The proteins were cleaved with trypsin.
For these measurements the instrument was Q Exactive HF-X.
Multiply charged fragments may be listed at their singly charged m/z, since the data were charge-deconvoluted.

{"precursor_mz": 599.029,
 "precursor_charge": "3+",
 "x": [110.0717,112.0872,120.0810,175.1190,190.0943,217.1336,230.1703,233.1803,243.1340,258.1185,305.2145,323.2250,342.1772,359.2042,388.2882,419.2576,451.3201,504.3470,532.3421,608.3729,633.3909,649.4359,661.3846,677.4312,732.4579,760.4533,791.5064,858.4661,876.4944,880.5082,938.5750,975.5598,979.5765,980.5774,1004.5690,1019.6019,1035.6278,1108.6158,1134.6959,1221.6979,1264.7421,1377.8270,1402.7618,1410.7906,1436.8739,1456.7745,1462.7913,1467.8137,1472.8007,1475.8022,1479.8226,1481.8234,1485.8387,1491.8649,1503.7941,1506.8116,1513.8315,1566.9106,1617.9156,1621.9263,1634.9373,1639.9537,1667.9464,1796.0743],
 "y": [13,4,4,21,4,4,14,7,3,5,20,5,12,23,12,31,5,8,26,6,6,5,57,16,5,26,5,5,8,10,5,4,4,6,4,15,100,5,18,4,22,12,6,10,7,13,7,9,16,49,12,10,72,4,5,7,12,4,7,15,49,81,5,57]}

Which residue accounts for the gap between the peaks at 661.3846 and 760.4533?
The spacing comes out at 99.0687. That corresponds to valine (V), residue mass 99.0684.

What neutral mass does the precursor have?
The neutral mass is 1794.065 Da, from (m/z − 1.00728) × 3.

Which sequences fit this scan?
(tmtpro)-NIEVPFK(tmtpro)PSR
Estimated probability: 99%

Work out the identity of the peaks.
1035.6278 y6+ | 661.3846 b3+ | 419.2576 b1+ | 532.3421 b2+ | 760.4533 b4+ | 359.2042 y3+ | 175.1190 y1+ | 305.2145 tag ion | 1134.6959 y7+ | 677.4312 internal PFK(tmtpro) | 342.1772 y3-NH3+ | 504.3470 a2+ | 1436.8739 b7+ | 633.3909 a3+ | 732.4579 a4+ | 791.5064 y4+ | 938.5750 y5+ | 120.0810 imm F | 112.0872 imm R-NH3 | 1004.5690 b6+

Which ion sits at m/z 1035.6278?
m/z: 1035.6278 | Ion: y6+ | Description: the last 6 residues (PFKPSR), charge 1+

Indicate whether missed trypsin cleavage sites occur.
The peptide contains none.